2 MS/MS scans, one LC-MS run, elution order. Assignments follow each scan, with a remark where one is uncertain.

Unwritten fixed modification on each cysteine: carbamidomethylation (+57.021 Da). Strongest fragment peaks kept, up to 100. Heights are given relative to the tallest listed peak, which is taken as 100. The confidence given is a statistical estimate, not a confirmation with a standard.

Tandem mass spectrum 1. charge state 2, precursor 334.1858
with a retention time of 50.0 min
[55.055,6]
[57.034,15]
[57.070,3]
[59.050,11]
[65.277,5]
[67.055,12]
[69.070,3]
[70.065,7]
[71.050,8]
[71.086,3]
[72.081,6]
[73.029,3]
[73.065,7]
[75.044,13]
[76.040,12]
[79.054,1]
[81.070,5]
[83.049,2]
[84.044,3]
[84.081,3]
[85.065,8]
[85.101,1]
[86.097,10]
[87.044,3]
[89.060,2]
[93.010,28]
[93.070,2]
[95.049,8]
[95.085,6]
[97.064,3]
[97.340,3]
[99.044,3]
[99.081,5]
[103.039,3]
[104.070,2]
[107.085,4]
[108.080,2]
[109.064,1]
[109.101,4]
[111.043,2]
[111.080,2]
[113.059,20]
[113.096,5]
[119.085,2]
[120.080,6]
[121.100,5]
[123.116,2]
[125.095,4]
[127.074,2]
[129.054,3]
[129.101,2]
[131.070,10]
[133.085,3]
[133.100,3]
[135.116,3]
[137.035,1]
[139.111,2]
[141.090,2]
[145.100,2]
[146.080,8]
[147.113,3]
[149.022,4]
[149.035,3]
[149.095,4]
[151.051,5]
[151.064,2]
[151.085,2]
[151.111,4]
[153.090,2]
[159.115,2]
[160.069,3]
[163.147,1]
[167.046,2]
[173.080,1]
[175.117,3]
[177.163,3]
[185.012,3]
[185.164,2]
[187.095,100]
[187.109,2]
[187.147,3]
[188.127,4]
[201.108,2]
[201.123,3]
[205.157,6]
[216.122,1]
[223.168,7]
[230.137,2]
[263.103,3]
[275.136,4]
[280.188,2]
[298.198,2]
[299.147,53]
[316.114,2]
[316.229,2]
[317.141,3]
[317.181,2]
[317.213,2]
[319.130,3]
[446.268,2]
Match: unknown

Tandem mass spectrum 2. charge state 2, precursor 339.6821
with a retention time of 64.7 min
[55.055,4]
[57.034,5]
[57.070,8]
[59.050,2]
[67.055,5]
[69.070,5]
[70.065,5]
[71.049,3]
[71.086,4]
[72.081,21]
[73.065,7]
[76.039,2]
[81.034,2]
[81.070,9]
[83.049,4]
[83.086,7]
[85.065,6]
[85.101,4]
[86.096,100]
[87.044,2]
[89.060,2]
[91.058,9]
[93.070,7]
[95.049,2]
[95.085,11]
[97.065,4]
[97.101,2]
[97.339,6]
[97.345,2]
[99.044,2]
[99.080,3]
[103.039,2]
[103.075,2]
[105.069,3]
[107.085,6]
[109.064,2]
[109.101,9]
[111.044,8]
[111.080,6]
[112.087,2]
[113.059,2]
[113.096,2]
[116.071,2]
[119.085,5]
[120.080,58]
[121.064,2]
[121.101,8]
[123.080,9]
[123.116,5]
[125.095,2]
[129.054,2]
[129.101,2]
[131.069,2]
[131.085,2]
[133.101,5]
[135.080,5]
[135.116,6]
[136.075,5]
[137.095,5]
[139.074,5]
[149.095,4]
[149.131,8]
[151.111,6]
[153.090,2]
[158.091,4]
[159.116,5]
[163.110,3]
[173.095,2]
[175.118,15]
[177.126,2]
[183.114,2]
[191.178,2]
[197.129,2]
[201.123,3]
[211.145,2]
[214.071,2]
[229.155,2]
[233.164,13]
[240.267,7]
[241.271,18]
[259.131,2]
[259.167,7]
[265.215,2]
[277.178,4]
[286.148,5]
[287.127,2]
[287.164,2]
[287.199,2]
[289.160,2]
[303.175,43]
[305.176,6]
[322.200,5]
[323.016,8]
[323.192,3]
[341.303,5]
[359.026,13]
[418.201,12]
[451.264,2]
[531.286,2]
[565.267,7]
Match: no peptide assigned

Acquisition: The sample was obtained from Sus scrofa domesticus. The sample: material: heart tissue (left ventricle); treatment: control (normobaric ventilation); extract: Triton X-100 insoluble pellet (myofilaments). The enzyme used for digestion was trypsin. Instrument: Q Exactive (fragmentation by HCD).